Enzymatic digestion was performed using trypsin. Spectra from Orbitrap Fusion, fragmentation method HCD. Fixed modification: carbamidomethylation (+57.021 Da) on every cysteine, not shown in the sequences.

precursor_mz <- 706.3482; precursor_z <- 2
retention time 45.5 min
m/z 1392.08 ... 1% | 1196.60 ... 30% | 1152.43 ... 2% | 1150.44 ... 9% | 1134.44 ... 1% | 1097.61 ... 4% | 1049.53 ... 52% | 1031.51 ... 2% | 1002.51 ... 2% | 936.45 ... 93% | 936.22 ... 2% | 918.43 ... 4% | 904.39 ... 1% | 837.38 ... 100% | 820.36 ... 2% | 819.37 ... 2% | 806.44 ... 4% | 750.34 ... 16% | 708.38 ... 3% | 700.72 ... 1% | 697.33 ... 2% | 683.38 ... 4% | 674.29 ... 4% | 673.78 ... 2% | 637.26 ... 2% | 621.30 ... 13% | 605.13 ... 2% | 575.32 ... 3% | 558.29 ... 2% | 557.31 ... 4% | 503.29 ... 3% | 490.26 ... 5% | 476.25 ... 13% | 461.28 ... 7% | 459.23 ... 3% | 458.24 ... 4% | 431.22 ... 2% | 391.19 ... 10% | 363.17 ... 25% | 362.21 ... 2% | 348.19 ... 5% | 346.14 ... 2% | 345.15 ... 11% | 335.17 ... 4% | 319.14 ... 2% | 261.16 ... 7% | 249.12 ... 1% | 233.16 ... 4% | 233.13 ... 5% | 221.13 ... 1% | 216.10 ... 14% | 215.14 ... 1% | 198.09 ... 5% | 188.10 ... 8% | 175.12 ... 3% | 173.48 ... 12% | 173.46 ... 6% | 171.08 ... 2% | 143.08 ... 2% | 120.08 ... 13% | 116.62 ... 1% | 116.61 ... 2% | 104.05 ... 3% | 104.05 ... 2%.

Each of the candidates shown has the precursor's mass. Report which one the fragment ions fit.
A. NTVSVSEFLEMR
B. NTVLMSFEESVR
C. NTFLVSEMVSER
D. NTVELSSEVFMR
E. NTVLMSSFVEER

Result: C, NTFLVSEMVSER.

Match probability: 0.99
Annotation: 175.12 y1, 391.19 y3, 490.26 y4, 621.30 y5, 750.34 y6, 837.38 y7, 936.45 y8, 1049.53 y9, 1196.60 y10, 216.10 b2, 363.17 b3, 476.25 b4, 575.32 b5, 819.37 y7-H2O, 820.36 y7-NH3, 918.43 y8-H2O, 1031.51 y9-H2O, 198.09 b2-H2O, 345.15 b3-H2O, 346.14 b3-NH3, 458.24 b4-H2O, 459.23 b4-NH3, 557.31 b5-H2O, 558.29 b5-NH3, 188.10 a2, 335.17 a3, 221.13 int TF-CO, 233.16 int FL-CO, 249.12 int TF, 261.16 int FL, 362.21 int TFL, 461.28 int TFLV, 104.05 immonium M, 120.08 immonium F